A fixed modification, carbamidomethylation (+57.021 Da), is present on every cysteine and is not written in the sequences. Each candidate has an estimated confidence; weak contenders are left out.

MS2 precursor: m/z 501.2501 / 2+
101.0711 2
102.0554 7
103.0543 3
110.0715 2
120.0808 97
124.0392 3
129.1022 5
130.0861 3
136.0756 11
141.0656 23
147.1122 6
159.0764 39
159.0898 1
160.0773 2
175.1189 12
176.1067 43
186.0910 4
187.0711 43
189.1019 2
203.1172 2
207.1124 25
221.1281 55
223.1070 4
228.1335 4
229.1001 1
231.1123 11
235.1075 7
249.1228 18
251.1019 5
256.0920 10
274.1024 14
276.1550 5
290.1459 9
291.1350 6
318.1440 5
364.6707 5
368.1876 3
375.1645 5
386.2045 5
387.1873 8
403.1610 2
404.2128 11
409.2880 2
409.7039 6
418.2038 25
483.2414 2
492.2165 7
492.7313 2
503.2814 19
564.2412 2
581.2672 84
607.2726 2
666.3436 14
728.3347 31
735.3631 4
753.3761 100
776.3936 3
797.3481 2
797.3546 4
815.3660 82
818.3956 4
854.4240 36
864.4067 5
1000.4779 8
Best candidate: FTSYVQEK (firm, 99%)
Modified residues: none | Intensity explained: 45% | Bond coverage: 7 of 7 | Protein: Ceramide transfer protein (CERT1, Q9Y5P4) | Neutral mass: 1000.486 Da | Stretches of unproven order: none
Explained peaks:
101.0711,immonium Q
102.0554,immonium E
120.0808,immonium F
129.1022,y1-H2O
130.0861,y1-NH3
136.0756,immonium Y
147.1122,y1
221.1281,a2
223.1070,internal SY-CO
228.1335,internal VQ
231.1123,b2-H2O
249.1228,b2
251.1019,internal SY
276.1550,y2
318.1440,b3-H2O
368.1876,y6-H2O^2+
386.2045,y3-H2O
387.1873,y3-NH3
404.2128,y3
492.7313,prec-NH3^2+
503.2814,y4
666.3436,y5
735.3631,y6-H2O
753.3761,y6
854.4240,y7

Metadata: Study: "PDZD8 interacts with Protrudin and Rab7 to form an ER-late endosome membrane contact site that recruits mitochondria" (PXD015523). Source organism: Homo sapiens. The study identifies interaction partners of the ER protein PDZD8 and of Protrudin (ZFYVE27) to characterise an ER–late endosome membrane contact site. Endogenous proteins were immunoprecipitated from crosslinked HCT116 cells with anti-PDZD8 or anti-Protrudin antibodies, or without antibody as control, in three biological replicates each, and analysed by label-free mass spectrometry. Recorded for this sample: strain: HCT116; material: cells; treatment: DSP crosslinking; extract: immunoprecipitation, on-bead tryptic digest. The sample was digested using trypsin. Source instrument: Q Exactive Plus. Processing: isotope clusters collapsed and converted to charge 1; other peaks left as measured.